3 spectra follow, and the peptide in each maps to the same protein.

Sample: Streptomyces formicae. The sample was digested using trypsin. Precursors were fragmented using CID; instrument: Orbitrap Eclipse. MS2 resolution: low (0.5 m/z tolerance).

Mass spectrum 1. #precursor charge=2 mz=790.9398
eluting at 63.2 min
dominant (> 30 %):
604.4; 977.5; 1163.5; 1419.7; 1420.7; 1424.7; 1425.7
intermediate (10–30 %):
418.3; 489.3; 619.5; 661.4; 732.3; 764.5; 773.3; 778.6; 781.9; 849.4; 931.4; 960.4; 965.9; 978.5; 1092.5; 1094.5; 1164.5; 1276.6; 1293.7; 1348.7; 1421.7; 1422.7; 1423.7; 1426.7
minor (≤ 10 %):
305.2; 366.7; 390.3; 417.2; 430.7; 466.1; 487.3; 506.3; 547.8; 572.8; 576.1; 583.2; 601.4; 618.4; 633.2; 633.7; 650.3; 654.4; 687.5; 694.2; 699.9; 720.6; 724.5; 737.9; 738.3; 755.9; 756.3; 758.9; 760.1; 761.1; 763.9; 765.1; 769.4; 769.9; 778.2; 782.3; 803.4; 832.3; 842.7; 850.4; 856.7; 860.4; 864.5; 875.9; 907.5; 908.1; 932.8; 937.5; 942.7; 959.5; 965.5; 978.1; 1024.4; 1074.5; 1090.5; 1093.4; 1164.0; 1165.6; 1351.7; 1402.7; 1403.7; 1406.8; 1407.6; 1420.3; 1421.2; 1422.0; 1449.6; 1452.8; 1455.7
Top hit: [TMTpro]-LADQAGAYAQLR
Est. probability: 0.99
Ion assignments: a1 (390.3), b1 (418.3), y4 (487.3), b2 (489.3), b3 (604.4), y5-NH3 (633.2), y5 (650.3), b4 (732.3), y7 (778.6), p-H2O++ (781.9), b5 (803.4), y8 (849.4), y8 M+1 (850.4), b6 (860.4), b7 (931.4), y9-H2O (959.5), y9-NH3 (960.4), y9 (977.5), y10-H2O (1074.5), y10 (1092.5), y10 M+1 (1093.4), b8 (1094.5), y11 (1163.5), b9 (1165.6), b10-NH3 (1276.6), b10 (1293.7), b11 (1406.8), b11 M+1 (1407.6)

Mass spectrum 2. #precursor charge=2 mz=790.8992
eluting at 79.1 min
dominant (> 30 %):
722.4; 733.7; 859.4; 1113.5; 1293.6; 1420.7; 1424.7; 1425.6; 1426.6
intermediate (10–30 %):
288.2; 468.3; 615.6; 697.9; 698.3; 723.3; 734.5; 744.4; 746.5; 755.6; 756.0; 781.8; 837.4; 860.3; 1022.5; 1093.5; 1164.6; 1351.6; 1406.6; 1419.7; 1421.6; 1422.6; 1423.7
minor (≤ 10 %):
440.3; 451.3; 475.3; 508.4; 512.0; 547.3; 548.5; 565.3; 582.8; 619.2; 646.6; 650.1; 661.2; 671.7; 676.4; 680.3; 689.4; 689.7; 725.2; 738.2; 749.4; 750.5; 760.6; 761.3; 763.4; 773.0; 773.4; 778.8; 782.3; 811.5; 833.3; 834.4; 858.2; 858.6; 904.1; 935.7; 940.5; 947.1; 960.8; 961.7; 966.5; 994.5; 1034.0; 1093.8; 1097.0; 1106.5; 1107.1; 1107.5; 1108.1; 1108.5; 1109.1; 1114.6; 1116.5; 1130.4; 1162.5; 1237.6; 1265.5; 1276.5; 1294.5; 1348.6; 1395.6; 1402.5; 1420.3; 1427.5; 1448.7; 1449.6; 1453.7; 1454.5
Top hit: [TMTpro]-YFEDYAAELR
Est. probability: 0.99
Ion assignments: y2 (288.2), a1 (440.3), b1 (468.3), y6 (722.4), y6 M+1 (723.3), b3 (744.4), p-H2O++ (781.8), y7 (837.4), b4 (859.4), b4 M+1 (860.3), y8 (966.5), b5 (1022.5), b6 (1093.5), y9 (1113.5), y9 M+1 (1114.6), b7 (1164.6), a8 (1265.5), b8 (1293.6), b8 M+1 (1294.5), b9 (1406.6)

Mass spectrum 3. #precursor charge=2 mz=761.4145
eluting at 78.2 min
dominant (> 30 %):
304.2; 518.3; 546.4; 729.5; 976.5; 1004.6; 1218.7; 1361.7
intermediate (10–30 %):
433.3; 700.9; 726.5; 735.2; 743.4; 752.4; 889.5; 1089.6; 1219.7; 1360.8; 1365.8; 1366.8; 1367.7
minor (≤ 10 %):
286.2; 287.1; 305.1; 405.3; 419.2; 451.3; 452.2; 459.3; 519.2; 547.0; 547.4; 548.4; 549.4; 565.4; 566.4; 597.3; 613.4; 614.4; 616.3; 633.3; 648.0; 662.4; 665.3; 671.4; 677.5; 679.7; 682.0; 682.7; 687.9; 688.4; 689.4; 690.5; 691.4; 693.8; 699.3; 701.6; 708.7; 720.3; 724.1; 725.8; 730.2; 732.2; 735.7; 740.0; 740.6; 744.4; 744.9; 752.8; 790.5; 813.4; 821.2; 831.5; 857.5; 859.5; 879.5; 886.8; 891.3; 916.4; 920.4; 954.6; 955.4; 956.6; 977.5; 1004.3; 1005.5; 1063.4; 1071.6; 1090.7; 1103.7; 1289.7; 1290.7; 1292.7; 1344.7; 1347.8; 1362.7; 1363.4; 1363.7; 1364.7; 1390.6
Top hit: [TMTpro]-QLPFVDVDER
Est. probability: 0.99
Ion assignments: y2-H2O (286.2), y2 (304.2), a1 (405.3), y3 (419.2), b1 (433.3), y4 (518.3), y4 M+1 (519.2), b2 (546.4), y5-NH3 (616.3), y5 (633.3), p-H2O++ (752.4), b4 (790.5), y7 (879.5), b5 (889.5), y8 (976.5), y8 M+1 (977.5), b6 (1004.6), b6 M+1 (1005.5), y9-H2O (1071.6), y9 (1089.6), y9 M+1 (1090.7), b7 (1103.7), b8 (1218.7), b8 M+1 (1219.7), b9 (1347.8)

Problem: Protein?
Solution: D-alanyl-D-alanine dipeptidase (KY5_0472c, A0A291Q189).

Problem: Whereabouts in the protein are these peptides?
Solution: QLPFVDVDER (29-38), LADQAGAYAQLR (39-50), YFEDYAAELR (85-94).

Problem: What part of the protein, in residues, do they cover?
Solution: The peptides include 32 of the 224 residues of the protein (14%).